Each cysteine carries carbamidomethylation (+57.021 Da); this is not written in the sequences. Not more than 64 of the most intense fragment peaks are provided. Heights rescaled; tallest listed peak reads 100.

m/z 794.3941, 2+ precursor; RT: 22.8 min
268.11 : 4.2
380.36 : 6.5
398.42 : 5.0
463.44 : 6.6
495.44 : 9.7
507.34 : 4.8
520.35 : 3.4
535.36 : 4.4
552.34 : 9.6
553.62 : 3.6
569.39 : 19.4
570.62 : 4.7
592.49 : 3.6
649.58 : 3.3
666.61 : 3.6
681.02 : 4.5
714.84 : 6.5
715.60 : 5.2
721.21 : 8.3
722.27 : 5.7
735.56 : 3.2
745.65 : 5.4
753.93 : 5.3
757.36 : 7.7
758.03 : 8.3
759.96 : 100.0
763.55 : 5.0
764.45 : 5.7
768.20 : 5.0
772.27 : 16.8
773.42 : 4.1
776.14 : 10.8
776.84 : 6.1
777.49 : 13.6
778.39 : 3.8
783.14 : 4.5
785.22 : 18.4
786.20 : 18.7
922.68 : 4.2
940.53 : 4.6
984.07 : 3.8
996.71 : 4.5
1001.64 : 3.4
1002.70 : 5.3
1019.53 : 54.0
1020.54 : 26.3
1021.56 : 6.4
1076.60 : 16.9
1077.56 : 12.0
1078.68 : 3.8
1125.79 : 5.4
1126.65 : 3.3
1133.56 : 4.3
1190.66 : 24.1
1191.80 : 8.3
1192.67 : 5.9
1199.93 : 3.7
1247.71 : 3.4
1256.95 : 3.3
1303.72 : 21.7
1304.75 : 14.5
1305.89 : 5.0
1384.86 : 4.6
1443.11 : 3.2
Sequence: HQGVM[Oxidation]VGIMVGMGQK - strong, 90%
Precursor error: +0.3 ppm
Bonds covered: 3 of 14
Protein: Gamma actin-like protein (Actg1, Q9QZ83)
Organism: Mus musculus
Observed mass: 1586.774 Da
Stretches of unproven order: H1-M5, V6-V10, M12-K15
Marked peaks: 463.44 y4, 520.35 y5, 1019.53 y10, 569.39 b5, 1125.79 b11, 1001.64 y10-H2O, 1002.70 y10-NH3, 1247.71 y12-H2O, 552.34 b5-NH3, 785.22 prec-H2O^2, 1020.54 y10+i, 1126.65 b11+i

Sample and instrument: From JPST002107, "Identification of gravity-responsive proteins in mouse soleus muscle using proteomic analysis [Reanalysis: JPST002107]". The biological source of the sample is Mus musculus. The sample: strain: C57BL/6J; material: soleus muscle; treatment: hindlimb unloading. Proteolytic enzyme: trypsin. Instrument used: LTQ Orbitrap Elite. MS2 resolution: low (0.5 m/z tolerance).